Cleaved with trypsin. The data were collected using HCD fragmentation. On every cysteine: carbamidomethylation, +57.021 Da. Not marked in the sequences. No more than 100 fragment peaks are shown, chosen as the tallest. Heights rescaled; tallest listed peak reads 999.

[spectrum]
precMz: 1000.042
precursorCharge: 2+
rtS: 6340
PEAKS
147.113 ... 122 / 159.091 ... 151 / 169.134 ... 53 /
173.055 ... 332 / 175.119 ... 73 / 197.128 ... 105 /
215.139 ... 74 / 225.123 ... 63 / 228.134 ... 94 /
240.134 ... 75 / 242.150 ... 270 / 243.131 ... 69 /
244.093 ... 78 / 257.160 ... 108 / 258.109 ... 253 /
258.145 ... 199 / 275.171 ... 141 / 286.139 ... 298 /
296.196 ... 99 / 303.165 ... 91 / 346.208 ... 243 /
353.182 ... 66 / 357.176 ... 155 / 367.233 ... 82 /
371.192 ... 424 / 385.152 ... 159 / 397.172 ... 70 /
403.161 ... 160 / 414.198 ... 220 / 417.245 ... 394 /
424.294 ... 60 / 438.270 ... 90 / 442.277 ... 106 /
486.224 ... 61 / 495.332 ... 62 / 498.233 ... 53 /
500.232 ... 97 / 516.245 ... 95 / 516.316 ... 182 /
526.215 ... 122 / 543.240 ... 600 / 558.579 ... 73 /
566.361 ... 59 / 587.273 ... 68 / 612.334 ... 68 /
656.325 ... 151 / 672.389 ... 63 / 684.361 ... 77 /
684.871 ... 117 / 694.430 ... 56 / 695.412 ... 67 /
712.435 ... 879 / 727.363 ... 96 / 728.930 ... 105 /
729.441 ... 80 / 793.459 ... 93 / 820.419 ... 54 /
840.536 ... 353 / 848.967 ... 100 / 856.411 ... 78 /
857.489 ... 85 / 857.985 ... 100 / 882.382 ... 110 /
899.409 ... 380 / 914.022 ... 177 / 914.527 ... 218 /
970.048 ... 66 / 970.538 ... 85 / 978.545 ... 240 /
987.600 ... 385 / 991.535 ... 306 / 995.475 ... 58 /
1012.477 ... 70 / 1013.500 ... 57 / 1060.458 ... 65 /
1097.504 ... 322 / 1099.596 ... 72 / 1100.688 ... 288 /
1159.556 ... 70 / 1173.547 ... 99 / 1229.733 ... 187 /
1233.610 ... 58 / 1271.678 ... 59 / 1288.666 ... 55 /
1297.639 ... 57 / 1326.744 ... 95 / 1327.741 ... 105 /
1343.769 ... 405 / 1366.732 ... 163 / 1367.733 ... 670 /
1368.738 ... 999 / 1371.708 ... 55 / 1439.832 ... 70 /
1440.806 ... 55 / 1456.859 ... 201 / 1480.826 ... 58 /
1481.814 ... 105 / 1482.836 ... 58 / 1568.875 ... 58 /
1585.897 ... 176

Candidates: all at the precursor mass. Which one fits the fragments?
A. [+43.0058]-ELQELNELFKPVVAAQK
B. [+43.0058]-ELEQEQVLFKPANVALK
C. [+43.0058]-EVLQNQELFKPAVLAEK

[+43.0058]-ELQELNELFKPVVAAQK, choice A. Matches among the b and y ions: 25 for A, 15 for B and 3 for C.

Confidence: almost certain
Peak labels:
147.113 → y1
169.134 → int PV-28
173.055 → b1
197.128 → int PV
228.134 → int LN
242.150 → int LQ
244.093 → int NE
257.160 → y2-18
258.109 → int QE
258.145 → a2
275.171 → y2
286.139 → b2
296.196 → int PVV
346.208 → y3
353.182 → int LQE-18
357.176 → int ELN
367.233 → int PVVA
371.192 → int LQE
397.172 → b3-17
414.198 → b3
417.245 → y4
424.294 → int KPVV
438.270 → int PVVAA
516.316 → y5
526.215 → b4-17
543.240 → b4
656.325 → b5
672.389 → y12(2+)
695.412 → y7-17
712.435 → y7
728.930 → y13(2+)
793.459 → y14(2+)
840.536 → y8
848.967 → y15-17(2+)
857.489 → y15(2+)
857.985 → y15(2+) M+1
882.382 → b7-17
899.409 → b7
914.022 → y16(2+)
914.527 → y16(2+) M+1
987.600 → y9
991.535 → prec-17(2+)
995.475 → b8-17
1100.688 → y10
1159.556 → b9
1229.733 → y11
1326.744 → y12-17
1327.741 → y12-17 M+1
1343.769 → y12
1439.832 → y13-17
1456.859 → y13
1568.875 → y14-17
1585.897 → y14